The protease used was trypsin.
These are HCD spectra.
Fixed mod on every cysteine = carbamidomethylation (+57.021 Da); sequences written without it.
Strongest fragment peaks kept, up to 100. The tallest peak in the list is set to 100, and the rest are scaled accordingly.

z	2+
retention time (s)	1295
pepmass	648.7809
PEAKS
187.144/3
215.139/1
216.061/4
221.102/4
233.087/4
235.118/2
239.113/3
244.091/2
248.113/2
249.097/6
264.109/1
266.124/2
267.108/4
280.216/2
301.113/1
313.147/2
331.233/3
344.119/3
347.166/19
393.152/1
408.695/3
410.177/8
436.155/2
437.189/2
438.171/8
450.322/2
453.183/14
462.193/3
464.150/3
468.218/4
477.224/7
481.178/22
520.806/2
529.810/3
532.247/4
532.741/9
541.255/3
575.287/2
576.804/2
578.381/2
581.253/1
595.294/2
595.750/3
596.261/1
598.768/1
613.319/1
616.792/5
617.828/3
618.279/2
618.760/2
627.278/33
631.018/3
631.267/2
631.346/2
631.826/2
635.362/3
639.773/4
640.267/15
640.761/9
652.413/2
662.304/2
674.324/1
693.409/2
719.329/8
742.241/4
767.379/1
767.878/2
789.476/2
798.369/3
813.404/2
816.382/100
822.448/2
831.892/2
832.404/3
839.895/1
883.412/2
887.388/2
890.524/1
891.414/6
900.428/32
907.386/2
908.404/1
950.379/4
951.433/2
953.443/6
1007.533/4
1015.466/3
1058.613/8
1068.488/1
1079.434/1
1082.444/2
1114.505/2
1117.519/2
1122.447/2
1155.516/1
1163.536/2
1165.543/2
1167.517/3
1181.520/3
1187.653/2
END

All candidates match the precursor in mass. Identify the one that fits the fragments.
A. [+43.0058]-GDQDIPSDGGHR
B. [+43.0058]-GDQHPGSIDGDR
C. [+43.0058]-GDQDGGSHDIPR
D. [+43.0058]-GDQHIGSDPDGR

Best fit: B
Matched ions (b and y): 7 for A, 14 for B, 7 for C and 12 for D.

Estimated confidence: high
What each peak is:
ion	m/z
y3	347.17
y4	462.19
y6	662.30
y7	719.33
y8	816.38
y8(2+)	408.70
y9	953.44
y9(2+)	477.22
y10(2+)	541.26
y11(2+)	598.77
b2	216.06
b3	344.12
b4	481.18
b11	1122.45
y8-H2O	798.37
y9-H2O(2+)	468.22
y10-H2O(2+)	532.25
y10-NH3(2+)	532.74
b4-NH3	464.15
a4	453.18
p-H2O(2+)	639.77
p-NH3(2+)	640.27
int HP	235.12
int DQ	244.09
int QH	266.12